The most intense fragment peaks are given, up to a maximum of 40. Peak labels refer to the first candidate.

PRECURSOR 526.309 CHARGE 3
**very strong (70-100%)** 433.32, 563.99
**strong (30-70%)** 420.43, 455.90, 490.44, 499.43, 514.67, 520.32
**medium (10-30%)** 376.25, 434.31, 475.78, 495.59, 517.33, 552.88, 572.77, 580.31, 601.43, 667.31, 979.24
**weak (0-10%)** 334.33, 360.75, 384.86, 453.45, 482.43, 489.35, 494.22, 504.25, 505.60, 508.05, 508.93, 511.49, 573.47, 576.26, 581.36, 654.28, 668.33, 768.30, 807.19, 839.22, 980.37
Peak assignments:
376.25  y(1)
433.32  y(2)
580.31  y(3)
667.31  y(4)
334.33  y(4)++
654.28  b(4)
768.30  b(5)
384.86  b(5)++
420.43  b(6)++
455.90  b(7)++
499.43  b(8)++
572.77  b(9)++
601.43  b(10)++
360.75  y(5)-H2O++
453.45  y(7)-H2O++
490.44  b(8)-H2O++
563.99  b(9)-H2O++
520.32  p-H2O+++
434.31  y(2) isotope
581.36  y(3) isotope
668.33  y(4) isotope
Peptide call: (tmt)-LDPVNAASFGK(tmt) - 99%
Modified residues: a TMT 6/10/11-plex tag on the N-terminus and a TMT 6/10/11-plex tag on K11
Calculated mass: 1575.9026 Da
Intensity explained: 75%
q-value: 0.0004
Observed mass: 1575.905 Da

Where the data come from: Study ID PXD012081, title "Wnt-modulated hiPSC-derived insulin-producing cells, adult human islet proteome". The sample was taken from Homo sapiens. Sample details: run type: fraction series; material: hiPSC-derived pancreatic endocrine cells and adult pancreatic islets (mixed in TMT pool); extract: basic pH reversed-phase peptide fraction. The digestion used trypsin. Fragment spectra were generated by CID and measured on Orbitrap Fusion. Fragments were measured at unit resolution, so match them within 0.5 m/z.